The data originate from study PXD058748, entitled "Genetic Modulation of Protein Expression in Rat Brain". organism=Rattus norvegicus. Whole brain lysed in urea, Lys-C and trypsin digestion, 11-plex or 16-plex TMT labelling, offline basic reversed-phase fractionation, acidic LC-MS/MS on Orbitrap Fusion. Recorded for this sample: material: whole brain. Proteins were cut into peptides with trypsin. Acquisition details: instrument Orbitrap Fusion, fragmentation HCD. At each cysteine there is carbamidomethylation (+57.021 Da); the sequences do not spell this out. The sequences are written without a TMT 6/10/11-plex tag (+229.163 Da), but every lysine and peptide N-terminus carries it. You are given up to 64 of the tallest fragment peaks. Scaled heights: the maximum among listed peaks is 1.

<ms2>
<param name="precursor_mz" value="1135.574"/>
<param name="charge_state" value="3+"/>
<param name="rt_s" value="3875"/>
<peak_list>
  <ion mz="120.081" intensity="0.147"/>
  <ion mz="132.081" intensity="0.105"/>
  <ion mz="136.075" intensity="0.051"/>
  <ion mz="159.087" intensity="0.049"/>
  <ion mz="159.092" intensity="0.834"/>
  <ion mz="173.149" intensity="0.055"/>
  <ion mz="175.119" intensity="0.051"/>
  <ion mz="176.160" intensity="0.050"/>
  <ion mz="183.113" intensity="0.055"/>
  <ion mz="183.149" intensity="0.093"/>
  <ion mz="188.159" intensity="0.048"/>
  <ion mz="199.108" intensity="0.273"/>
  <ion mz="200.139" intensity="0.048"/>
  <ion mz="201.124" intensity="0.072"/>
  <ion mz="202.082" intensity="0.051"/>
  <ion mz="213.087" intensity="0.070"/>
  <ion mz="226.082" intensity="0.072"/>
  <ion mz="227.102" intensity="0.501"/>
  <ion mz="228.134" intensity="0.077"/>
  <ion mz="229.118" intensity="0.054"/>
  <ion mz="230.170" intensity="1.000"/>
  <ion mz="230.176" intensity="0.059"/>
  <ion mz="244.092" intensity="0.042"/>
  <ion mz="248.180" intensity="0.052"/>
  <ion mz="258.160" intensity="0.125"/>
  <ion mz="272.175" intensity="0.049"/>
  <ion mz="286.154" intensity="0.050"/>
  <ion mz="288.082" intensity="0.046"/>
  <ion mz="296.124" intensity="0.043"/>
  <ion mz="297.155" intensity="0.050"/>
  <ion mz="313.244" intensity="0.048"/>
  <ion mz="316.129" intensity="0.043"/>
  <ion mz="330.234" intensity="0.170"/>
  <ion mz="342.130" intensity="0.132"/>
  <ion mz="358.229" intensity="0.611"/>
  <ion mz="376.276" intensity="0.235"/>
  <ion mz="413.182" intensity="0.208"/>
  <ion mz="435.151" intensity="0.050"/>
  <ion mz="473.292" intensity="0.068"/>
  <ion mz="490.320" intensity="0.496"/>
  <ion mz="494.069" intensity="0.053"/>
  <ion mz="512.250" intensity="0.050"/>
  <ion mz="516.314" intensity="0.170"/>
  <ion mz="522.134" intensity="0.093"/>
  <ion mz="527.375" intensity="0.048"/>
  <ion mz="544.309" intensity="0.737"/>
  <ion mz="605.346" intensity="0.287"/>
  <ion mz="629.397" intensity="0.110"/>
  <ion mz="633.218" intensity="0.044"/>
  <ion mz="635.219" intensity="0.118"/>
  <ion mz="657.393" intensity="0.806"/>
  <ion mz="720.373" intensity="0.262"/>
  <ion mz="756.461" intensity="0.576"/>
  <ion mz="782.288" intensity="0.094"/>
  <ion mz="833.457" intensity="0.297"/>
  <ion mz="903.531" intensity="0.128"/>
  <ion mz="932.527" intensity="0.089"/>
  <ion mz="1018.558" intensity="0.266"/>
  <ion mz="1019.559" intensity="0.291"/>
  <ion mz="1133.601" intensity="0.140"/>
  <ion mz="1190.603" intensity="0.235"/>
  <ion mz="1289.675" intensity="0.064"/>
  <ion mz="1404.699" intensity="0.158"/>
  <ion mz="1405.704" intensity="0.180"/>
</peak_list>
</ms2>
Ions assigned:
376.276	y1+
490.320	y2+
605.346	y3+
720.373	y4+
833.457	y5+
932.527	y6+
1019.559	y7+
1133.601	y8+
358.229	b1+
544.309	b2+
657.393	b3+
756.461	b4+
903.531	b5+
1018.558	b6+
1190.603	b8+
1289.675	b9+
1404.699	b10+
473.292	y2-NH3+
330.234	a1+
516.314	a2+
629.397	a3+
199.108	internal PE-CO
200.139	internal NL-CO
201.124	internal VE-CO
202.082	internal NS
213.087	internal DP
226.082	internal EN-H2O
227.102	internal PE
228.134	internal NL
229.118	internal VE
244.092	internal EN
258.160	internal WV-CO
286.154	internal WV
288.082	internal DGD
316.129	internal EW
342.130	internal DPE
413.182	internal PEW
435.151	internal FDGD
512.250	internal PEWV
120.081	imm. F
159.092	imm. W
230.170	intact tag
1405.704	b10+ 13C
Peptide candidates:
- QWIVFDGDVDPEWVENLNSVLDDNK [0.99]
PTMs: only the fixed ones
Chemical formula: C148[13C]8H232N34[15N]2O49
Calculated monoisotopic mass: 3403.6978 Da
Explained intensity: 89%
Bonds covered: 17 of 24
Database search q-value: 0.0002